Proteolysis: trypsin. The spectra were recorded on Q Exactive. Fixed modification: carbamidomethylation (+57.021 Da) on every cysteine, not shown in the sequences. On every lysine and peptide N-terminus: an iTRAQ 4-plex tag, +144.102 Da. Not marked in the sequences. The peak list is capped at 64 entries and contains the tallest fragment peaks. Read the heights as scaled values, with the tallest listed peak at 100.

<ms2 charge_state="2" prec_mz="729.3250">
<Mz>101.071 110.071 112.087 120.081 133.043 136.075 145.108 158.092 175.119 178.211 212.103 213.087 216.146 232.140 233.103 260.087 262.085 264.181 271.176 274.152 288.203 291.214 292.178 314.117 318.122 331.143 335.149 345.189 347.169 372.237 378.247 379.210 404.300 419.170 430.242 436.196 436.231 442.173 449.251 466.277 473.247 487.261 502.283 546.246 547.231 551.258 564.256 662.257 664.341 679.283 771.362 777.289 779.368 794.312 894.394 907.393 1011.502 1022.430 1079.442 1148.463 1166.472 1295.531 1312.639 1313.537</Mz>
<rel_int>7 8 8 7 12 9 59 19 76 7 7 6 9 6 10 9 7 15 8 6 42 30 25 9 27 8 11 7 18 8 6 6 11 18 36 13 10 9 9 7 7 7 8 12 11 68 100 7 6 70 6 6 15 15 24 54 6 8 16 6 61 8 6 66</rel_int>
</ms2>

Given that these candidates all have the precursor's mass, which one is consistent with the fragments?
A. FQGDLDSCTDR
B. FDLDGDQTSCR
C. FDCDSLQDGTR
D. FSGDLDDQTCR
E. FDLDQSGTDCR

D, peptide FSGDLDDQTCR.

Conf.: 0.99
Labelled peaks:
* 175.12 = y1+ +R
* 335.15 = y2+ +C
* 436.20 = y3+ +T
* 564.26 = y4+ +Q
* 679.28 = y5+ +D
* 794.31 = y6+ +D
* 907.39 = y7+ +L
* 1022.43 = y8+ +D
* 1079.44 = y9+ +G
* 1166.47 = y10+ +S
* 292.18 = b1+ +F
* 379.21 = b2+ +S
* 436.23 = b3+ +G
* 551.26 = b4+ +D
* 664.34 = b5+ +L
* 779.37 = b6+ +D
* 894.39 = b7+ +D
* 158.09 = y1-NH3+
* 318.12 = y2-NH3+
* 419.17 = y3-NH3+
* 546.25 = y4-H2O+
* 547.23 = y4-NH3+
* 662.26 = y5-NH3+
* 331.14 = y5-H2O++
* 777.29 = y6-NH3+
* 1148.46 = y10-H2O+
* 264.18 = a1+
* 260.09 = int. SGD
* 262.09 = int. TC
* 101.07 = imm. Q
* 112.09 = imm. R-NH3
* 120.08 = imm. F
* 133.04 = imm. C(cam)
* 145.11 = cleaved tag